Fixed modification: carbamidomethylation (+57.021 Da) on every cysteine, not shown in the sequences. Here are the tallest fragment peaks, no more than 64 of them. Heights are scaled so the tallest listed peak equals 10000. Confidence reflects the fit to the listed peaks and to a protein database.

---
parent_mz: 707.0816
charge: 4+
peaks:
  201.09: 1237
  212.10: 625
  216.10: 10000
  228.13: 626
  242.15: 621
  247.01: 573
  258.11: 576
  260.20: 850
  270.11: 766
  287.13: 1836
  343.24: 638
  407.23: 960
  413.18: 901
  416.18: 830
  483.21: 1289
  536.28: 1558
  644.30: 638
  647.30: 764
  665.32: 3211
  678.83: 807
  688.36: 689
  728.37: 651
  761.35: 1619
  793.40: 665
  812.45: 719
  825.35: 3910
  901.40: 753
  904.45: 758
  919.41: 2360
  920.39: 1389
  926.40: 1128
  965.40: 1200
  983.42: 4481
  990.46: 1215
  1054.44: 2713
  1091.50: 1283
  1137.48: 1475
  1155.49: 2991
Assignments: y2+ +LK at 260.20, y3+ +M[Oxidation] at 407.23, y4+ +E at 536.28, y5+ +E at 665.32, y6+ +C at 825.35, y6++ at 413.18, y7+ +T at 926.40, y8+ +G at 983.42, y9+ +A at 1054.44, y10+ +T at 1155.49, b2+ +SQ at 216.10, b3+ +A at 287.13, b4+ +E at 416.18, y5-H2O+ at 647.30, y6-CH4SO+ at 761.35, y8-CH4SO+ at 919.41, y8-H2O+ at 965.40, y8-H2O++ at 483.21, y9-CH4SO+ at 990.46, y10-CH4SO+ at 1091.50, y10-H2O+ at 1137.48, b3-NH3+ at 270.11, int. AE at 201.09, int. LN at 228.13
Top hit: SQAETNEVKGHYLNVTAGTCEEM[Oxidation]LK
Match confidence: 0.99
Formula: C117H189N33O44S2
Theoretical neutral mass: 2824.3008 Da
Bond coverage: 12 of 24
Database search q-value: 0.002
Stretches of unproven order: S1-Q2, T5-V15, L24-K25

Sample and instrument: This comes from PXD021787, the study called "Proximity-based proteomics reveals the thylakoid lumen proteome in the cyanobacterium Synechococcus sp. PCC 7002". Species in the dataset: Synechococcus sp. and Picosynechococcus sp. PCC 7002. The sample: strain: PCC 7002; material: cells; medium: A+ medium, 37 °C, continuous light; treatment: biotin-phenol 2.5 mM 30 min then H2O2 10 mM 1 min (APEX2 labelling); extract: streptavidin enrichment of biotinylated proteins, on-bead trypsin digest. Digestion protease: trypsin. Spectra from Q Exactive HF-X. Processing: isotope clusters collapsed and converted to charge 1; other peaks left as measured.